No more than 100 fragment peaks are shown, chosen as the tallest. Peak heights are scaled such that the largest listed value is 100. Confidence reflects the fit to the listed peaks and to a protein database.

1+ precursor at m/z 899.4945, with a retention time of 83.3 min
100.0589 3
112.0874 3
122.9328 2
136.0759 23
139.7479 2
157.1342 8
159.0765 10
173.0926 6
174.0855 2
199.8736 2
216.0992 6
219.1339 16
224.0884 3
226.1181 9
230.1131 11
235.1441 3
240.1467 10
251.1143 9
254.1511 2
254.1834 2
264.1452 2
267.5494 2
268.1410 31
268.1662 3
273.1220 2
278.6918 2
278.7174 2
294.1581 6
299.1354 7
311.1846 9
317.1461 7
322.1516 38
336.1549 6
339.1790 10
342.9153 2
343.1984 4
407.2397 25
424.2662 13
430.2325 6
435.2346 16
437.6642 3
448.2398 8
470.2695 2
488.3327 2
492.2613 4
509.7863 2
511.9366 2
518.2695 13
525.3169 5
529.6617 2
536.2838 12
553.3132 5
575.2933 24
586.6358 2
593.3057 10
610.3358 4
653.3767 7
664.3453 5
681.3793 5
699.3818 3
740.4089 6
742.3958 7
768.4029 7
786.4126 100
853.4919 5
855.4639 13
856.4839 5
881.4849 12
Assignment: [-17.0265]-QRAITGASL (0.99)
Modifications: cyclisation to pyroglutamate on the N-terminus
Theoretical neutral mass: 898.4872 Da
Error: -0.0 ppm
Bond coverage: 7 of 8
Protein: Large ribosomal subunit protein eL24 (RPL24, P83731)
Residues: 79-87
Precursor neutral mass: 898.487 Da
Order not shown by the fragments: Q1-R2
Peak labels:
  219.13 y2 +SL
  448.24 y5 +TGA
  268.14 b2 +[-17.0265]-QR
  339.18 b3 +A
  553.31 b5 +IT
  610.34 b6 +G
  681.38 b7 +A
  768.40 b8 +S
  430.23 y5-H2O
  435.23 b4-NH3
  536.28 b5-NH3
  593.31 b6-NH3
  664.35 b7-NH3
  240.15 a2
  311.18 a3
  525.32 a5
  653.38 a7
  740.41 a8
  881.48 precursor-H2O
  216.10 int GAS
  230.11 int TGA
  317.15 int TGAS
  343.20 int AITG
  112.09 imm. R-NH3

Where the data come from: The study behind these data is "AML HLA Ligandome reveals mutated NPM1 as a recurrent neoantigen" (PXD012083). Organism of origin: Homo sapiens. Sample details: material: peripheral blood mononuclear cells; clinical group: acute myeloid leukemia; extract: HLA-bound peptides (immunoprecipitation). No protease digestion was performed before the peptides were measured. Ion dissociation was performed by HCD.